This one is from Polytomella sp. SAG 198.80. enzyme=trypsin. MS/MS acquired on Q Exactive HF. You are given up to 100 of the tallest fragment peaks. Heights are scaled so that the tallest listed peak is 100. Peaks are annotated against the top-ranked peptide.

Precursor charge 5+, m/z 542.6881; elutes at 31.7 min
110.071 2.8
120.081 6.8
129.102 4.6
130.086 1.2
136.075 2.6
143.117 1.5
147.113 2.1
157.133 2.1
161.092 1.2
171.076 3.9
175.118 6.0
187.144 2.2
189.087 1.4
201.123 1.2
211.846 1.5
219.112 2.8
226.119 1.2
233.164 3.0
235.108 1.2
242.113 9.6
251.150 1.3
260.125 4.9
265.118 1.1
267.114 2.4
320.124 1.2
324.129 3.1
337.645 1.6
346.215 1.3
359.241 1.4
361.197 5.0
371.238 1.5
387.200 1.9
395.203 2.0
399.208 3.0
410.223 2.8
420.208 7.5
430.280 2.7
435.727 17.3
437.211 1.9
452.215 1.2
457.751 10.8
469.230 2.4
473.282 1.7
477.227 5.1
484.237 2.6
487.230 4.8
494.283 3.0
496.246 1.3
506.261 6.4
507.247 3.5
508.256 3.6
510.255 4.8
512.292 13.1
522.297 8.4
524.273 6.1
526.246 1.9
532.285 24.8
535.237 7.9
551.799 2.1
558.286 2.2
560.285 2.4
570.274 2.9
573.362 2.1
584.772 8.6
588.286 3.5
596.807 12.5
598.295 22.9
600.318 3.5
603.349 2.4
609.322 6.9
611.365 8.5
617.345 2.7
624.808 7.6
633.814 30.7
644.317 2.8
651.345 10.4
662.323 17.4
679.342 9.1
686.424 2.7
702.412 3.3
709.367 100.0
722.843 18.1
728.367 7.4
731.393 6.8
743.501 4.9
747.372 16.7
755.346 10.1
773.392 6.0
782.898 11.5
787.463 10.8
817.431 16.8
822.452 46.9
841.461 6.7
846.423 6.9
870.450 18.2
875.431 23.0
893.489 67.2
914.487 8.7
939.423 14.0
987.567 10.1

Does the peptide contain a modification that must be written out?
No, nothing to report.

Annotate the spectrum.
110.071	immonium H
129.102	y1-H2O
130.086	y1-NH3
147.113	y1
219.112	b4^2
324.129	b3
420.208	y4
437.211	b4
477.227	b8^2
484.237	int(PLSAD)
532.285	b5-H2O
551.799	y10^2
598.295	b10^2
600.318	y11-H2O^2
609.322	y11^2
624.808	b11-H2O^2
633.814	b11^2
651.345	a6
679.342	b6
731.393	y7
822.452	y15^2
987.567	y9

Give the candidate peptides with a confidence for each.
ADHLLEHHLEALLDDKKTPLSADK, probability 99%

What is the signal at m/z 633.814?
m/z 633.814 is assigned as b11^2, that is, the first 11 residues (ADHLLEHHLEA), charge 2+.